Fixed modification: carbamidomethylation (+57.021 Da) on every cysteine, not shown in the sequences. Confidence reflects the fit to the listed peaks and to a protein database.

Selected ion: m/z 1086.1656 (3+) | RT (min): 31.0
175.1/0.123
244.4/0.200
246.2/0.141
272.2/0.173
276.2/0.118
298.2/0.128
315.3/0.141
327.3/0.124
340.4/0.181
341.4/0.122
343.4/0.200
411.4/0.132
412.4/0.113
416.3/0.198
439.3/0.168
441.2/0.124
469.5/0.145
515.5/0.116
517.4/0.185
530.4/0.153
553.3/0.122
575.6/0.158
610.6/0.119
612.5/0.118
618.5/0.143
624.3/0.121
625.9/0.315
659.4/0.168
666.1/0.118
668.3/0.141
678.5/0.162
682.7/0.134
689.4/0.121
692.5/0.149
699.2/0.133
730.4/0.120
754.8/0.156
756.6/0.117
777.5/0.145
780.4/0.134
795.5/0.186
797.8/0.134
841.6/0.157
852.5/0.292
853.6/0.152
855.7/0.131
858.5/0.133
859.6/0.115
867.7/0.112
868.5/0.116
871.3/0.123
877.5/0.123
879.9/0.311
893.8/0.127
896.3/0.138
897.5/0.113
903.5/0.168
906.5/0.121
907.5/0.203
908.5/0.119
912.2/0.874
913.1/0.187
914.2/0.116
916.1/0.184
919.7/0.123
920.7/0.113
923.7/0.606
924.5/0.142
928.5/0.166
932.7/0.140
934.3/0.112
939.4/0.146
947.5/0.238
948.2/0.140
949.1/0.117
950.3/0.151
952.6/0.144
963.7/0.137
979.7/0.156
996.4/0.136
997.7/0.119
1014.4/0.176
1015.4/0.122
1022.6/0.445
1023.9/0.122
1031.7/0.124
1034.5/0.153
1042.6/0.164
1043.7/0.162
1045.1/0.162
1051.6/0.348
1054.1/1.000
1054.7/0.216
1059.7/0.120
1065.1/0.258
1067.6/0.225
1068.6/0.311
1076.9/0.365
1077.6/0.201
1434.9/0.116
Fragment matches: y1 +R (175.1); y2 +A (246.2); y4 +GL (416.3); y6 +GH (610.6); y8 +GQ (795.5); y9 +G (852.5); y10 +A (923.7); y11 +Q (1051.6); y18++ (912.2); y19++ +A (947.5); b2 +M[Oxidation]Q (276.2); b3 +Y (439.3); b5 +LH (689.4); b9++ (625.9); b17++ (1054.1); y8-H2O (777.5); y10-NH3 (906.5); y9 M+1 (853.6)
Putative peptide: M[Oxidation]QYLHCCLQIAPNQEGM[Oxidation]VQAGGQGHGLAR (99%)
Chemical formula: C134H214N44O43S4 | Matched intensity: 29% | Bonds covered: 15 of 28 | Measured neutral mass: 3255.475 Da | Residues the ladder does not order: M1-Q2, L4-H5, C6-Q9, P12-M17, G22-Q23, G24-H25, G26-L27

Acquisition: Peptides were fragmented with HCD and the spectra were recorded on Orbitrap Fusion ETD. Fragments were measured at unit resolution, so match them within 0.5 m/z. Origin: chemical peptide synthesis.